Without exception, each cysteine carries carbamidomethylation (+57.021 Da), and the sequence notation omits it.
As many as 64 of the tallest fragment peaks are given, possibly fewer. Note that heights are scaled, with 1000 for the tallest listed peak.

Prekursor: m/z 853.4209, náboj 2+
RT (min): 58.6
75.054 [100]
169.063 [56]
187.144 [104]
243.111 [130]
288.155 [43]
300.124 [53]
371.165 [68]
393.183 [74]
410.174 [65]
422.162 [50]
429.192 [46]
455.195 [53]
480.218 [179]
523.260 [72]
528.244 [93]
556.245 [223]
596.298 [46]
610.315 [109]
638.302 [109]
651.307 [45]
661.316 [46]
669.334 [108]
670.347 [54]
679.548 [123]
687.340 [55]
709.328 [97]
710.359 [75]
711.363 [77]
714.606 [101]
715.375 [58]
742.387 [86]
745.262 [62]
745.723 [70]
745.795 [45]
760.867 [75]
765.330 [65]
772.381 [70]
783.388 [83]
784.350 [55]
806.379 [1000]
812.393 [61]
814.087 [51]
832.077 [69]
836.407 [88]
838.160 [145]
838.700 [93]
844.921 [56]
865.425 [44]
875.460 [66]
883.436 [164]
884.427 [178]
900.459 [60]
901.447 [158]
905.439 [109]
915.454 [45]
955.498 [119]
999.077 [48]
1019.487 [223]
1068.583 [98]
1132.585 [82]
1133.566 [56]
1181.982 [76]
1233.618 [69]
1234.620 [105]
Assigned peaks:
806.379	y8
556.245	b5-H2O
1019.487	y10
480.218	y4
883.436	b8-NH3
638.302	y6
905.439	y9
669.334	b6-H2O
709.328	y7
783.388	b7-H2O
1132.585	y11
710.359	y13^2+
760.867	y14^2+
393.183	y3
1233.618	y12
900.459	b8
844.921	precursor-NH3^2+
169.063	b2-NH3
687.340	b6
784.350	b7-NH3
455.195	b4-H2O
Likeliest peptide: GQTWTLNVPAGTSM(+15.99)AR (0.99)
Modifications: oxidation on M14
Share of listed intensity explained: 47%
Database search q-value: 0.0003
Protein match: Osmotin (V5XVK5)
Precursor neutral mass: 1704.827 Da

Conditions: The sample derives from Morus alba. Sample details: material: suspension culture cells; extract: total protein, phenol extraction, tryptic digest. The sample was digested using trypsin. Acquired on 6550 iFunnel Q-TOF LC/MS with CID.